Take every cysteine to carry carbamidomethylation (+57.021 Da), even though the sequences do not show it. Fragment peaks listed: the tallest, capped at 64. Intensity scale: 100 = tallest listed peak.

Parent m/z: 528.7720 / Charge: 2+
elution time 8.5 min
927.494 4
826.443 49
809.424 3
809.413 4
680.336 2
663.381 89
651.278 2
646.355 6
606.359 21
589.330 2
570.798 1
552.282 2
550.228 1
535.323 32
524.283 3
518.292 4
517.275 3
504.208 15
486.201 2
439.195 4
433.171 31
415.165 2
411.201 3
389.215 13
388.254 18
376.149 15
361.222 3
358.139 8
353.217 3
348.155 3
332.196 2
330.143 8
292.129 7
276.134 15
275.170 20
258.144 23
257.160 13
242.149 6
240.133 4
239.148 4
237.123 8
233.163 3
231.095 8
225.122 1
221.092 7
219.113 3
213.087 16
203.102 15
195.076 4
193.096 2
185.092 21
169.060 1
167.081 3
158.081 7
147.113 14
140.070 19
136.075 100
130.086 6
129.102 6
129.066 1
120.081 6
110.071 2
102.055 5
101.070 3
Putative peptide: ETYGAFLQK
Estimated probability: 99%
Modifications: none; Elemental formula: C49H73N11O15; Theoretical neutral mass: 1055.5288 Da; Cleavages seen: 8 of 8; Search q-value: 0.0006; Measured neutral mass: 1055.529 Da; Order not fixed by the main ion series: none
Interpreted peaks:
101.070  imm Q
102.055  a1
120.081  imm F
129.066  int. GA
129.102  y1-H2O
130.086  y1-NH3
136.075  imm Y
147.113  y1
193.096  int. YG-CO
203.102  a2
213.087  b2-H2O
219.113  int. AF
221.092  int. YG
231.095  b2
242.149  int. LQ
257.160  y2-H2O
258.144  y2-NH3
275.170  y2
276.134  int. GAF
292.129  int. YGA
332.196  y6^2
376.149  b3-H2O
388.254  y3
389.215  int. FLQ
433.171  b4-H2O
439.195  int. YGAF
504.208  b5-H2O
518.292  y4-NH3
535.323  y4
589.330  y5-NH3
606.359  y5
646.355  y6-NH3
651.278  b6-H2O
663.381  y6
809.424  y7-NH3
826.443  y7
927.494  y8

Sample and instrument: Proteolysis: trypsin. The mass spectrometer was Orbitrap Fusion Lumos.